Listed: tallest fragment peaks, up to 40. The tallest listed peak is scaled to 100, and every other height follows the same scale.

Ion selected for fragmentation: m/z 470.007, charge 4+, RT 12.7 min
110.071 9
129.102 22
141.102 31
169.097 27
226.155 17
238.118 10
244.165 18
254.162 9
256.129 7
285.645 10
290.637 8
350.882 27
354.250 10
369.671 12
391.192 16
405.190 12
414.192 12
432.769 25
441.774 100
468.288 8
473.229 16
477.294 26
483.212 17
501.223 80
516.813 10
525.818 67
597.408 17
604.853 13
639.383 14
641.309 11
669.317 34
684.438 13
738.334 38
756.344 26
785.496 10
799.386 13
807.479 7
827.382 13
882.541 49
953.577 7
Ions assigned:
ion	m/z
y8++	441.774
b4	501.223
y10++	525.818
y8	882.541
b7-H2O	738.334
b6	669.317
internal PA-CO	141.102
y10+++	350.882
internal PA	169.097
b7	756.344
y9++	477.294
y8-H2O++	432.769
y1-H2O	129.102
y2	244.165
b4-H2O	483.212
y2-H2O	226.155
y5	597.408
a4	473.229
internal PTSPKK	639.383
b8	827.382
y6	684.438
a8	799.386
y12++	604.853
b3	414.192
b7-H2O++	369.671
b8-H2O++	405.190
internal SPA-H2O	238.118
y3-H2O	354.250
y10-H2O++	516.813
b2	254.162
y9-H2O++	468.288
b5-H2O++	290.637
y9	953.577
internal SPA	256.129
Call: RPC[Carbamidomethyl]SPASAPAPTSPKKPK (99%)
Formula: C81H137N25O24S | Calculated monoisotopic mass: 1875.9989 Da | Observed mass: 1875.999 Da | Residues whose order the peaks leave open: R1-P2, P5-A6, P11-T12, P14-K16, P17-K18

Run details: Sample details: run type: standard. For these spectra the fragmentation method was HCD. Origin: chemical peptide synthesis.